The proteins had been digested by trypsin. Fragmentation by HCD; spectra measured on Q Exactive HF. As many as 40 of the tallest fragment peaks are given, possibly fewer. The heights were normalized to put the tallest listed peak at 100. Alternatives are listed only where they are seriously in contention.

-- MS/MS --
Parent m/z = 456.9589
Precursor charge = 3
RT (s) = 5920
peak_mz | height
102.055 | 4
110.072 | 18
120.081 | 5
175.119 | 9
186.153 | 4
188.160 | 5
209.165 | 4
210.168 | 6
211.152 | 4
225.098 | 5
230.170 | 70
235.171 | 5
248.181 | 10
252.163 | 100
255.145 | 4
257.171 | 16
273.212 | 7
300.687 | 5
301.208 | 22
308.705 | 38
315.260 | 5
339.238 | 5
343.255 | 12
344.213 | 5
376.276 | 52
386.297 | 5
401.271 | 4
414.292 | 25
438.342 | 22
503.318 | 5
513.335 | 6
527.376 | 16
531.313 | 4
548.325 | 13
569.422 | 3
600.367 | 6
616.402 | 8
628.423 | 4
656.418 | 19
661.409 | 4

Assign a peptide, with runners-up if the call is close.
[TMT6plex]-ALLEVTHK[TMT6plex]
Conf.: very strong
Other contenders: none close

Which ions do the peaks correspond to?
230.17 whole tag, 376.28 y1+, 414.29 b2+, 301.21 b1+, 656.42 b4+, 110.07 imm. H, 257.17 y2++, 527.38 b3+, 273.21 a1+, 513.34 y2+, 386.30 a2+, 102.06 imm. E, 628.42 a4+

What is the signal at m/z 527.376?
Assignment for m/z 527.376: b3+, i.e. the first 3 residues (ALL), charge 1+.